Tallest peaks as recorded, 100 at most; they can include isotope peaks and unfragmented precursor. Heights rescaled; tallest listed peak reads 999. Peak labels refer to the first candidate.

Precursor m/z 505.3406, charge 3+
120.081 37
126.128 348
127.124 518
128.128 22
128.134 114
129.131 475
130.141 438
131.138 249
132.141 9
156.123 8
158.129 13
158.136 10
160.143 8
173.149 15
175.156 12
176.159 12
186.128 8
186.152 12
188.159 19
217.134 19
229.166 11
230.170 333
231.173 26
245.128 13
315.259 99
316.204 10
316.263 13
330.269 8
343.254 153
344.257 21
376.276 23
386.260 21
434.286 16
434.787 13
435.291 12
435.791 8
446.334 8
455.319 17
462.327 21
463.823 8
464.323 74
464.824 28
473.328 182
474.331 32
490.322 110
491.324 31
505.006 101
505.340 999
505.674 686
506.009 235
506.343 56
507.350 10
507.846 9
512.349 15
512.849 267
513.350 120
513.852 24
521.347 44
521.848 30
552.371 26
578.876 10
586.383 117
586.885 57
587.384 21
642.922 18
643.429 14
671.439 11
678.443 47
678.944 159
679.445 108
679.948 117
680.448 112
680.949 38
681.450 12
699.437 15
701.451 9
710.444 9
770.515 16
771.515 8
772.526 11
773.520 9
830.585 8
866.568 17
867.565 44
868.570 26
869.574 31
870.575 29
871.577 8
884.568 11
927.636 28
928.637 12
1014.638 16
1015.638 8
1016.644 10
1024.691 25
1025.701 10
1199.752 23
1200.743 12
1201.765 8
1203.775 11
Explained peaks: 376.276 [y1 +K[+229.1629]], 473.328 [y2 +P], 586.383 [y6++], 343.254 [b1 +[+229.1629]-I], 927.636 [b4 +LNK[+229.1629]], 464.323 [b4++], 521.347 [b5++ +N], 552.371 [b3-H2O], 455.319 [b4-H2O++], 315.259 [a1], 505.340 [prec+++], 699.437 [internal-LNK[+229.1629]N], 230.170 [whole tag], 126.128 [reporter], 127.124 [reporter], 128.128 [reporter], 128.134 [reporter], 129.131 [reporter], 130.141 [reporter], 131.138 [reporter], 132.141 [reporter isotope], 231.173 [whole tag isotope], 316.263 [a1 isotope], 344.257 [b1 isotope], 464.824 [b4++ isotope], 474.331 [y2 isotope], 505.674 [prec+++ isotope], 506.009 [prec+++ 2nd isotope], 506.343 [prec+++ 3rd isotope], 521.848 [b5++ isotope], 586.885 [y6++ isotope], 587.384 [y6++ 2nd isotope], 928.637 [b4 isotope]
Potential peptides: {"[+229.1629]-ILNK[+229.1629]NPK[+229.1629]": "likely"}
Neutral mass: 1513.000 Da

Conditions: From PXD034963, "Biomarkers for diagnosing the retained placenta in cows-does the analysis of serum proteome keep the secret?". Species: Bos taurus. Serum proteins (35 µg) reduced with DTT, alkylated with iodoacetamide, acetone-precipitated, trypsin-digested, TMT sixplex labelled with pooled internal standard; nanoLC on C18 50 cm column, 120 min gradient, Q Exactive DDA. The sample: material: serum; time: 12-24 h after calving; mixed groups: retained placenta and physiologic puerperium samples plus pooled internal standard. The digest was prepared with trypsin. The mass spectrometer used for acquisition was Q Exactive.